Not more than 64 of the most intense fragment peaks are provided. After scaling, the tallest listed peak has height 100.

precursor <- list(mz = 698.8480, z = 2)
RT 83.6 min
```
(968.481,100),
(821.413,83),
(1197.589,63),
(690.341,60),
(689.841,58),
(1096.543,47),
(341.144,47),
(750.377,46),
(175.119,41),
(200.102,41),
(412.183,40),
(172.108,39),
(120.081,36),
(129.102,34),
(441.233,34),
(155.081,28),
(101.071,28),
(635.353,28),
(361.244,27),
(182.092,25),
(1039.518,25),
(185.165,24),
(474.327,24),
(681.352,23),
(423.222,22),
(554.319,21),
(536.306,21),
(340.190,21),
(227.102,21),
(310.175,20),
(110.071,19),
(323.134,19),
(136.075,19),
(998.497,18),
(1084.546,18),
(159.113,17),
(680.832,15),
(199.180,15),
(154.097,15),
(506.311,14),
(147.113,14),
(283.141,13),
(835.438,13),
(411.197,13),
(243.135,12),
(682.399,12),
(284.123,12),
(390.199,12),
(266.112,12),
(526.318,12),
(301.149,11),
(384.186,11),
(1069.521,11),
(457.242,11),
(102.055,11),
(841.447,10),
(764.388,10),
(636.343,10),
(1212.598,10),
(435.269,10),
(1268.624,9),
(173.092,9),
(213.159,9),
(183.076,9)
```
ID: QATGAFADEAFIR
How sure: very strong
Mods: none
Precursor error: +2.3 ppm
Intensity explained: 61%
Neutral mass: 1395.681 Da
Stretches of unproven order: F11-I12
Assignments: [(968.481, "y8"), (821.413, "y7"), (1197.589, "y11"), (690.341, "p-18(2+) 13C"), (689.841, "p-18(2+)"), (1096.543, "y10"), (341.144, "b4-17"), (750.377, "y6"), (175.119, "y1"), (200.102, "b2"), (412.183, "b5-17"), (172.108, "a2"), (120.081, "imm. F"), (155.081, "int AT-18"), (101.071, "a1"), (635.353, "y5"), (182.092, "b2-18"), (1039.518, "y9"), (506.311, "y4"), (283.141, "b3-18"), (411.197, "b5-18"), (284.123, "b3-17"), (301.149, "b3"), (102.055, "imm. E"), (435.269, "y3"), (1268.624, "y12"), (173.092, "int AT"), (183.076, "b2-17")]

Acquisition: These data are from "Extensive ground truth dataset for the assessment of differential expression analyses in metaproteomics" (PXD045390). Peptides were generated by digestion with trypsin. The fragmentation method was HCD, and the measurements were made on Orbitrap Exploris 480.